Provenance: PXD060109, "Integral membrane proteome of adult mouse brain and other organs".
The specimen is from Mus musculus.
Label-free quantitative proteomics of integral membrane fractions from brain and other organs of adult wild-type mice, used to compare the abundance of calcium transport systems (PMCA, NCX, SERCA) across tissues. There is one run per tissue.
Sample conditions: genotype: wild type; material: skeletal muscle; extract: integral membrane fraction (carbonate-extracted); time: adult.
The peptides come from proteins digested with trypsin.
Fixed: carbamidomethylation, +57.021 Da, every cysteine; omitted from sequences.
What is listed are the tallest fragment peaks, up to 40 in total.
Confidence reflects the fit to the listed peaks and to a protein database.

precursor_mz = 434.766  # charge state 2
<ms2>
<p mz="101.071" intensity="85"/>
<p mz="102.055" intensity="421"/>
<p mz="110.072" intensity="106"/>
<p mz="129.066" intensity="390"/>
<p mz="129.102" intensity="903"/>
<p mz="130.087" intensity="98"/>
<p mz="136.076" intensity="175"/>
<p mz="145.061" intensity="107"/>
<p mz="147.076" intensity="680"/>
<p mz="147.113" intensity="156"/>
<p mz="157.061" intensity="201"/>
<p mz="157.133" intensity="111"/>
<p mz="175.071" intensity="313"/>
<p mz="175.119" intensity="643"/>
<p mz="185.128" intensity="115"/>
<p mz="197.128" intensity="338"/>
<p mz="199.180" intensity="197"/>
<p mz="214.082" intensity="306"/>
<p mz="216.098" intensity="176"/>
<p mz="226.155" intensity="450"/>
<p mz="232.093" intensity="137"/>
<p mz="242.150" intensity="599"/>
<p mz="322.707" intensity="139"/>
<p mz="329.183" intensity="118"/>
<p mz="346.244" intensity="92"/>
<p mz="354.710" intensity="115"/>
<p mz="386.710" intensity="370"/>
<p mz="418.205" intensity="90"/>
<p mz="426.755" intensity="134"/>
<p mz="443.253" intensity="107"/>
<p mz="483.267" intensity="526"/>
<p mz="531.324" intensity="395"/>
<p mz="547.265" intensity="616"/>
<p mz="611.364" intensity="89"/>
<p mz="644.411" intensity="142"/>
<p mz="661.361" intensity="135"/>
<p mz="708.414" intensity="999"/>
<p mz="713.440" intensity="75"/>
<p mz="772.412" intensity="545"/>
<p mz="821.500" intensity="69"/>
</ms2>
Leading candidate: [-17.0265]-QILGQAKK (fairly confident, 90%)
Monoisotopic mass: 867.5178 Da; Intensity explained: 20%; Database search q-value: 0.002; From protein: Cytochrome c oxidase subunit NDUFA4 (Ndufa4, Q62425); Residues: 4-11; Taxon: Mus musculus; Precursor neutral mass: 867.517 Da; Residues whose order the peaks leave open: Q1-I2, G4-Q5, A6-K7
Annotation: {"101.07": "Q immonium", "129.10": "y1-H2O", "130.09": "y1-NH3", "147.11": "y1", "197.13": "a2", "322.71": "y6²⁺", "346.24": "y3", "531.32": "y5", "644.41": "y6"}